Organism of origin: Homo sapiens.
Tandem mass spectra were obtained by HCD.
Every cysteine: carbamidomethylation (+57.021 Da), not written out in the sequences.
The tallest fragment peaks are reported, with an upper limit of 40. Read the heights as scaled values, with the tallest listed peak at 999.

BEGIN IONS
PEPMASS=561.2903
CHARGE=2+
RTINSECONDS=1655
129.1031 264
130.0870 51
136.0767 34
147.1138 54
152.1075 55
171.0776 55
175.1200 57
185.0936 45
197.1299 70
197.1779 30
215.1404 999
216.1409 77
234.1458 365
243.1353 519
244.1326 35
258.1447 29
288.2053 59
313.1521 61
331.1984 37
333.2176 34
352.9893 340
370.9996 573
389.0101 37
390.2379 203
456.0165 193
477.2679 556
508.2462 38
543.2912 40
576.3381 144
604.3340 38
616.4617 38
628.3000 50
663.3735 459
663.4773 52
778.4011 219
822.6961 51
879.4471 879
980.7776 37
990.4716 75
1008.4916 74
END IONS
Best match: LETDSVSGVSK (firm)
Elemental formula: C46H80N12O20
Source protein: Polycomb protein SUZ12 (SUZ12, Q15022)
Species: Homo sapiens
Precursor neutral mass: 1120.566 Da
Fragment matches: y1-18 (129.10) | y1-17 (130.09) | y1 (147.11) | a2 (215.14) | y2 (234.15) | b2 (243.14) | VSG internal (244.13) | y3 (333.22) | y4 (390.24) | y5 (477.27) | y6 (576.34) | y7 (663.37) | y8 (778.40) | y9 (879.45) | y10-18 (990.47) | y10 (1008.49)